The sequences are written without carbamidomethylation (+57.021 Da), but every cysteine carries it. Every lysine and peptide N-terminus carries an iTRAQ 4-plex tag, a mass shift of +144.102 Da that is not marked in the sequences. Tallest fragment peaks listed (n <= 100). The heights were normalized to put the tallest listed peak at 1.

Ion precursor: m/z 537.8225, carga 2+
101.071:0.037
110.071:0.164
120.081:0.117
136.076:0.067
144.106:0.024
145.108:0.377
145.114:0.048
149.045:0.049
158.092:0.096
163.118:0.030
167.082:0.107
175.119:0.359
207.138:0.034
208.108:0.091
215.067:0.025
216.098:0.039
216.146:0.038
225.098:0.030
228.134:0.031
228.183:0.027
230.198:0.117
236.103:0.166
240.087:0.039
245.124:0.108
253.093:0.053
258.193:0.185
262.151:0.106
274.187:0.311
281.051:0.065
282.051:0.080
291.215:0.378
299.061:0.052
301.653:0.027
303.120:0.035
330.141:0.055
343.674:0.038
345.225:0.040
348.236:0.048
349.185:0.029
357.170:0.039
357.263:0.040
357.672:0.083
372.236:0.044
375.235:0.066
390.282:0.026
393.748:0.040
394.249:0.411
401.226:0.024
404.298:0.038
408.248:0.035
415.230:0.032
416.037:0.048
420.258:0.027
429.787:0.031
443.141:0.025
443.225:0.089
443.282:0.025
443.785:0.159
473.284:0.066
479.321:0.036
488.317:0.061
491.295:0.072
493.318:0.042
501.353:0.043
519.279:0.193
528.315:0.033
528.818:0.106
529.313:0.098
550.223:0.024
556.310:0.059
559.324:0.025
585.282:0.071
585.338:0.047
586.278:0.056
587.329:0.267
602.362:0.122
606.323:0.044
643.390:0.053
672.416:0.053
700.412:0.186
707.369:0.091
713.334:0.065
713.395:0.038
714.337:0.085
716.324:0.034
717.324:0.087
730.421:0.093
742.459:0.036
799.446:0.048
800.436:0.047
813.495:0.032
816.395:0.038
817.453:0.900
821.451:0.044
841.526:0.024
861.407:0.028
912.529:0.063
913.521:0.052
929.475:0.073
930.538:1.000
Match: LSQNLISR 0.99
Calculated mass: 1073.6315 Da; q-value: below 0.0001; Protein's organism: Mus musculus; Observed mass: 1073.630 Da; Residues whose order the peaks leave open: none
Peaks accounted for: 101.07 = imm(Q); 145.11 = tag ion; 158.09 = y1-NH3+; 175.12 = y1+; 230.20 = a1+; 245.12 = y2-NH3+; 258.19 = b1+; 262.15 = y2+; 330.14 = SQN internal; 345.23 = b2+; 375.24 = y3+; 443.23 = SQNL internal; 473.28 = b3+; 488.32 = y4+; 528.82 = p-H2O++; 529.31 = p-NH3++; 585.34 = y5-NH3+; 587.33 = b4+; 602.36 = y5+; 672.42 = a5+; 700.41 = b5+; 713.40 = y6-NH3+; 730.42 = y6+; 799.45 = y7-H2O+; 813.50 = b6+; 817.45 = y7+

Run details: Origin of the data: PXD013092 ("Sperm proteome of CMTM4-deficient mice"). Sample species: Mus musculus. Conditions of this sample: material: sperm; itraq mix: Cmtm4 knockout and wild type. The sample was digested using trypsin. The spectra were recorded on Q Exactive.